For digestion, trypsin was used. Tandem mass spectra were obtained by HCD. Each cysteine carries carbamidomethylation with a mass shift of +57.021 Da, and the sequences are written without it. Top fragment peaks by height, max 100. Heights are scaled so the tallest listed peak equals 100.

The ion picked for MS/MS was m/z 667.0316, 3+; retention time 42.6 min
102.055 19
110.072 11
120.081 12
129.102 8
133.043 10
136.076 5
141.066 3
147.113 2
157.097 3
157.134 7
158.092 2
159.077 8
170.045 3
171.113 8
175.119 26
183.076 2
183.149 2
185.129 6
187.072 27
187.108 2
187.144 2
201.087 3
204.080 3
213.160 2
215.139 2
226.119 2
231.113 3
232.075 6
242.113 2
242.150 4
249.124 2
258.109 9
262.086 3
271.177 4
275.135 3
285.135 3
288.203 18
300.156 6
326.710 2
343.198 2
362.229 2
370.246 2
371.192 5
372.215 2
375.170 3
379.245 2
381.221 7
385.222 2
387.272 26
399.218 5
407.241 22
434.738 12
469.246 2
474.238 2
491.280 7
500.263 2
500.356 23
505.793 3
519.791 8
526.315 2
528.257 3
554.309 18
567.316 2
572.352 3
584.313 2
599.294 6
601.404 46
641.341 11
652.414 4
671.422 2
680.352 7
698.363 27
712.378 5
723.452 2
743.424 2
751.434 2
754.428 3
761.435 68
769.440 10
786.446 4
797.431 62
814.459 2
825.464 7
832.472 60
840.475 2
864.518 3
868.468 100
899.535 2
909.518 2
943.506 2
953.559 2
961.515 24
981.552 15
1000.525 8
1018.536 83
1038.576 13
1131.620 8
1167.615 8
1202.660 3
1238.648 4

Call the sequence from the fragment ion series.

The precursor's neutral mass is 1998.073 Da, given m/z 667.0316 and charge 3+.

y ions: C-terminus first, starting mass water plus a proton (19.018):
y1 175.119: +156.101 = R
y2 288.203: +113.084 = L/I
y3 387.272: +99.069 = V
y4 500.356: +113.084 = L/I
y5 601.404: +101.048 = T
y6 761.435: +160.031 = C(+57.02)
y7 832.472: +71.037 = A
y8 961.515: +129.043 = E
y9 1018.536: +57.021 = G
y10 1131.620: +113.084 = L/I
y11 1202.660: +71.040 = A
Last y -> MH+ (whole peptide): 796.42 = a gap (residues unknown)

b ladder from the N-terminus, baseline proton = 1.007:
b? 157.097: +156.090 = a gap that may be R, or G + V (this step gives no order)
b? 407.241: +250.144 = a gap that may be H + L/I (this step gives no order)
b? 554.309: +147.068 = F
b? 641.341: +87.032 = S
b? 698.363: +57.022 = G
b? 797.431: +99.068 = V
b? 868.468: +71.037 = A
b? 981.552: +113.084 = L/I
b? 1038.576: +57.024 = G
b? 1167.615: +129.039 = E
b? 1238.648: +71.033 = A

That gives [156.090 Da][250.144 Da]FSGVALGEACTLVLR; these steps do not settle the rest. L is written for L/I.

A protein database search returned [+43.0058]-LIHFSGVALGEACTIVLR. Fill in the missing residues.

156.090 Da is [+43.0058]-L, whose residues add up to 156.090.
250.144 Da is IH, whose residues add up to 250.143.
Calculated mass 1998.072 Da; observed 1998.073 Da.

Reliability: confident
Matched peaks: {"immonium E": 102.055, "immonium H": 110.072, "immonium F": 120.081, "a(1)": 129.102, "immonium C(cam)": 133.043, "b(1)": 157.097, "internal-AL-CO": 157.134, "y(1)-NH3": 158.092, "internal-GE-CO": 159.077, "internal-VA": 171.113, "y(1)": 175.119, "internal-EA-H2O": 183.076, "internal-AL": 185.129, "internal-GE": 187.072, "internal-TI-CO": 187.144, "internal-EA": 201.087, "internal-AC-CO": 204.080, "internal-IV": 213.160, "internal-TI": 215.139, "internal-AC": 232.075, "internal-ALG": 242.150, "internal-GEA": 258.109, "internal-CT": 262.086, "y(2)-NH3": 271.177, "internal-HF": 285.135, "y(2)": 288.203, "internal-LGE": 300.156, "y(3)-NH3": 370.246, "internal-ALGE": 371.192, "y(6)-H2O²⁺": 372.215, "internal-CTI": 375.170, "a(3)": 379.245, "y(6)²⁺": 381.221, "y(3)": 387.272, "b(7)²⁺": 399.218, "b(3)": 407.241, "b(8)²⁺": 434.738, "internal-CTIV": 474.238, "b(9)²⁺": 491.280, "y(4)": 500.356, "b(10)²⁺": 519.791, "a(4)": 526.315, "b(4)": 554.309, "b(11)²⁺": 584.313, "y(5)": 601.404, "b(5)": 641.341, "b(6)-H2O": 680.352, "b(6)": 698.363, "y(6)-H2O": 743.424, "y(6)": 761.435, "a(7)": 769.440, "b(7)": 797.431, "y(7)-H2O": 814.459, "y(7)": 832.472, "a(8)": 840.475, "b(8)": 868.468, "y(8)-H2O": 943.506, "a(9)": 953.559, "y(8)": 961.515, "b(9)": 981.552, "y(9)-H2O": 1000.525, "y(9)": 1018.536, "b(10)": 1038.576, "y(10)": 1131.620, "b(11)": 1167.615, "y(11)": 1202.660, "b(12)": 1238.648}